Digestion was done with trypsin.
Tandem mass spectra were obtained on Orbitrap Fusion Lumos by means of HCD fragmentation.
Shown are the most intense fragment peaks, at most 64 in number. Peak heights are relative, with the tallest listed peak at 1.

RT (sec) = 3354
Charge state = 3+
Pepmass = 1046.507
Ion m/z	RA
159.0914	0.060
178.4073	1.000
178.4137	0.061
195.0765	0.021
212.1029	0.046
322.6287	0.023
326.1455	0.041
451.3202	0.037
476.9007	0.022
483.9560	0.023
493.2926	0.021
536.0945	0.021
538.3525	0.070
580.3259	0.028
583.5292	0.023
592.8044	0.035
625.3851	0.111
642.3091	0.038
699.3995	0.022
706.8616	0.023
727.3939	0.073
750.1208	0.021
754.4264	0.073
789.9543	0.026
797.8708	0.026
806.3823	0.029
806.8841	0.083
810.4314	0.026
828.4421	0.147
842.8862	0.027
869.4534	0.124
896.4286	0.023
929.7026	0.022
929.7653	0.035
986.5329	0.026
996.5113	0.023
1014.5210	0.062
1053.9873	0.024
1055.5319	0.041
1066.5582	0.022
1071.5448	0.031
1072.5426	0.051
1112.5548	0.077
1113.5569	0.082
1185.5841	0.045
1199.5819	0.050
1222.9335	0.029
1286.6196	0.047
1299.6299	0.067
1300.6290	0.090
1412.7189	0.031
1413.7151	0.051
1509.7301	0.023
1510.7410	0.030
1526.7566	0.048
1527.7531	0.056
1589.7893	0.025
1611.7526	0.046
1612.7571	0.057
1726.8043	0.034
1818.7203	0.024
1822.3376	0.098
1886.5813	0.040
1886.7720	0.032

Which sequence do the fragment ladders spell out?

With m/z 1046.507 and charge 3+, the precursor has a neutral mass of 3136.499 Da.

y series from the C-terminal end, starting value H2O + H+ (19.018):
y1 451.3202: +432.3024 = K(+304.21)
y2 538.3525: +87.0323 = S
y3 625.3851: +87.0326 = S
y4 754.4264: +129.0413 = E
y5 869.4534: +115.0270 = D
y6 1055.5319: +186.0785 = W
y7 1112.5548: +57.0229 = G
y8 1199.5819: +87.0271 = S
y9 1286.6196: +87.0377 = S
y? 1611.7526: +325.1330 = residues left unassigned
What remains between the final y ion and the whole peptide (MH+)? 1525.75 = residues left unassigned

b fragments, read from the N-terminus, starting with one proton (1.007):
b2 493.2926: +492.2853 = a gap that fits G + M, or S + T, after taking off the terminal +304.21 (order open)
b3 580.3259: +87.0333 = S
b4 727.3939: +147.0680 = F
b5 828.4421: +101.0482 = T
b6 1014.5210: +186.0789 = W
b7 1071.5448: +57.0238 = G
b8 1185.5841: +114.0393 = N
b9 1299.6299: +114.0458 = N
b10 1412.7189: +113.0890 = L/I
b11 1526.7566: +114.0377 = N

Reading, N- to C-terminus: (492.2853 Da)SFTWGNNLN(325.1330 Da)SSGWDESSK[TMTpro] (unresolved stretches are given as masses). Mass does not tell L from I, so L stands for either.

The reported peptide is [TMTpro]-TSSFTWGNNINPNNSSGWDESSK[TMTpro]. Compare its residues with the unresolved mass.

492.2853 Da is [TMTpro]-TS, whose residues add up to 492.287.
325.1330 Da is PNN, whose residues add up to 325.139.
Peptide mass: 3136.498 Da (calculated).

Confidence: almost certain, 99%
Fragment assignments: 451.3202 y1 | 538.3525 y2 | 625.3851 y3 | 754.4264 y4 | 869.4534 y5 | 1055.5319 y6 | 1112.5548 y7 | 1199.5819 y8 | 1286.6196 y9 | 1611.7526 y12 | 806.3823 y12²⁺ | 493.2926 b2 | 580.3259 b3 | 727.3939 b4 | 828.4421 b5 | 1014.5210 b6 | 1071.5448 b7 | 1185.5841 b8 | 1299.6299 b9 | 1412.7189 b10 | 1526.7566 b11 | 797.8708 y12-NH3²⁺ | 1053.9873 y17-NH3²⁺ | 810.4314 b5-H2O | 996.5113 b6-H2O | 1509.7301 b11-NH3 | 699.3995 a4 | 986.5329 a6 | 326.1455 internal NPN | 159.0914 immonium W | 1113.5569 y7 iso1 | 1300.6290 b9 iso1 | 1413.7151 b10 iso1 | 1510.7410 b11-NH3 iso1 | 1527.7531 b11 iso1 | 1612.7571 y12 iso1